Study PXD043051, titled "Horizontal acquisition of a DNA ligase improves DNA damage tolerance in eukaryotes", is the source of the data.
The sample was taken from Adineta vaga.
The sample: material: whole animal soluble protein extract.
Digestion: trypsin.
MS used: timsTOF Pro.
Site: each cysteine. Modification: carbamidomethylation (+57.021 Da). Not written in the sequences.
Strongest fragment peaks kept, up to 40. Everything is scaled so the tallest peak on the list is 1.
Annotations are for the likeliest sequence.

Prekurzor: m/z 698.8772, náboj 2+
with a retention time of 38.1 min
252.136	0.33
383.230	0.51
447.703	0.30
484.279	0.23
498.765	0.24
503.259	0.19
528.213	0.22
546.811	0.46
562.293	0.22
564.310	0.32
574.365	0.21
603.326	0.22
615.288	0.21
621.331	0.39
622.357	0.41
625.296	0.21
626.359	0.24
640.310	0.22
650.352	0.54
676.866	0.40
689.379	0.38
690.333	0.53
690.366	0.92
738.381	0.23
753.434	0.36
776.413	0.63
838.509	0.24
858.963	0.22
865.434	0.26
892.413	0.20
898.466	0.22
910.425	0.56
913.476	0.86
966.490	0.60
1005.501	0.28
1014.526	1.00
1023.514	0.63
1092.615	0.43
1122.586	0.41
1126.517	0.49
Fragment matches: 574.365: y5 | 689.379: y6 | 776.413: y7 | 913.476: y8 | 1014.526: y9 | 564.310: y10²⁺ | 650.352: y12²⁺ | 383.230: b4 | 484.279: b5 | 621.331: b6 | 910.425: b9 | 1023.514: b10 | 1122.586: b11 | 498.765: y9-H2O²⁺ | 252.136: b3-H2O | 603.326: b6-H2O | 892.413: b9-H2O | 1005.501: b10-H2O | 503.259: b10-H2O²⁺ | 690.366: p-NH3²⁺
Proposed sequence: PTAITHSDSLVQK [0.99]
Precursor error: +2.9 ppm
Intensity explained: 58%
Bonds covered: 10 of 12
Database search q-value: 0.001
Order not fixed by the main ion series: T2-A3, Q12-K13